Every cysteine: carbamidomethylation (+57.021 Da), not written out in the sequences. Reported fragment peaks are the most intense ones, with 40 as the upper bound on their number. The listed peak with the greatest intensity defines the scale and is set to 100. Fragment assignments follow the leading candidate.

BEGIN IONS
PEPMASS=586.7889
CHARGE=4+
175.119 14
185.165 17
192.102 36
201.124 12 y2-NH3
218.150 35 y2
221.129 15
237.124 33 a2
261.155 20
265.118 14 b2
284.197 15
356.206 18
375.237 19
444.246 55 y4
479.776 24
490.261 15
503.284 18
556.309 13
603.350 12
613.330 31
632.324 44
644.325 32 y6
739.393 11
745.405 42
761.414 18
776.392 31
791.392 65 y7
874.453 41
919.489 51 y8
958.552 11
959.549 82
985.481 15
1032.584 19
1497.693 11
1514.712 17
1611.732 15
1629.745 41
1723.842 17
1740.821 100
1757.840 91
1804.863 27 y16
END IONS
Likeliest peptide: YTFKDAEDNEVIKFAEPEAK
Certainty: probable, 90%
Modifications: none; Molecular formula: C106H158N24O36; Theoretical neutral mass: 2343.1271 Da; Matched intensity: 27%; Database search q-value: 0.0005; Protein's organism: Saccharomyces cerevisiae; Neutral mass: 2343.126 Da; Order taken from the database: Y1-T2, F3-K4, D5-I12, A15-E16, P17-E18, A19-K20

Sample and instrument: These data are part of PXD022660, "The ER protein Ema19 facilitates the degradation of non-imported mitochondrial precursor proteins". Organisms in this study: Chlamydomonas reinhardtii and Saccharomyces cerevisiae. The sample: material: cell lysate; medium: full medium with 2% glucose; extract: GFP-Trap co-immunoprecipitation, on-bead tryptic digest. Digested with trypsin. The instrument in this experiment was Q Exactive HF. Fragments with a clear isotope pattern were recalculated as singly charged ions.